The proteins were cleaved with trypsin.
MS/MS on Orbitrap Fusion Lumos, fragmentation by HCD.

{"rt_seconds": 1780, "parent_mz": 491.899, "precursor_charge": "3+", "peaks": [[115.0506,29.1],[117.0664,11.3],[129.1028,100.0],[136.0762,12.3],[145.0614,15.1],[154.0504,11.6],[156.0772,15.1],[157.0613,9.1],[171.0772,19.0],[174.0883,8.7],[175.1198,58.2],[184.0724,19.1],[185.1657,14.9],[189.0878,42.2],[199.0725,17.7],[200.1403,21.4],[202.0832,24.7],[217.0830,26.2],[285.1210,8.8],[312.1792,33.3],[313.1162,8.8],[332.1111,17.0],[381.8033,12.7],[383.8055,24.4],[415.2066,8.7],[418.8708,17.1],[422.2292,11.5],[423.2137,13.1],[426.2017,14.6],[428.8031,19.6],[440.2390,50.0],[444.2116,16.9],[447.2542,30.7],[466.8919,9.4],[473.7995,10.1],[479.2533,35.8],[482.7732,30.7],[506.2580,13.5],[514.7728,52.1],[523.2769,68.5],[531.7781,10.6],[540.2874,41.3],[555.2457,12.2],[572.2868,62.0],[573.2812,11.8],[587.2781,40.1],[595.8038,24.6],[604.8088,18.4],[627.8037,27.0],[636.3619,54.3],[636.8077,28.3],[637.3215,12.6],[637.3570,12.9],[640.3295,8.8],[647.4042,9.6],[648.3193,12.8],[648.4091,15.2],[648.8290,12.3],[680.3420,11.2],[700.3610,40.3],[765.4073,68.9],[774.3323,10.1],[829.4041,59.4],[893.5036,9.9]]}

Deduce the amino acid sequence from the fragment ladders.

The precursor, m/z 491.899 with charge state 3+, has neutral mass 1472.675 Da.

y ladder from the C-terminus, baseline water + proton = 19.018:
y1 175.1198: +156.1020 = R
y2 312.1792: +137.0594 = H
y3 440.2390: +128.0598 = Q
y4 587.2781: +147.0391 = M(+15.99)
y5 700.3610: +113.0829 = L/I
y6 829.4041: +129.0431 = E
From: last y ion; to: whole peptide (MH+); difference: 644.28 = a gap, left open

The b series is read from the N-terminus and starts from a proton (1.007):
b 115.0506: +114.0433 = a gap consistent with N, or G + G
b 202.0832: +87.0326 = S
b 774.3323: +572.2491 = a gap, left open

From b 202.0832, y 829.4041 and the neutral mass: 443.20 = a gap, left open

That gives {114.0433}S{443.20}ELM(ox)QHR; these steps do not settle the rest. I and L are not distinguished.

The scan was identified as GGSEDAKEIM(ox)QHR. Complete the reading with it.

GG accounts for the 114.0433 gap (calc. 114.043).
EDAK accounts for the 443.20 gap (calc. 443.202).
Whole peptide: calculated 1472.668 Da, measured 1472.675.

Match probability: 99%
Ion assignments: {"y1": 175.12, "y2": 312.18, "y3": 440.24, "y4": 587.28, "y5": 700.36, "y6": 829.40, "y6 2+": 415.21, "y7 2+": 479.25, "y8 2+": 514.77, "y9 2+": 572.29, "y10 2+": 636.81, "b2": 115.05, "b3": 202.08, "b8": 774.33, "b9 2+": 444.21, "y3-H2O": 422.23, "y3-NH3": 423.21, "y4-CH4SO": 523.28, "y5-CH4SO": 636.36, "y6-CH4SO": 765.41, "y7-CH4SO": 893.50, "y7-CH4SO 2+": 447.25, "y8-CH4SO 2+": 482.77, "y8-NH3 2+": 506.26, "y9-CH4SO 2+": 540.29, "y10-CH4SO 2+": 604.81, "y10-H2O 2+": 627.80, "b3-H2O": 184.07, "b4-H2O": 313.12, "a3": 174.09, "int GS-CO": 117.07, "int GS": 145.06, "int SE-CO": 189.09, "int SE-H2O": 199.07, "int AK": 200.14, "int SE": 217.08, "int SED": 332.11}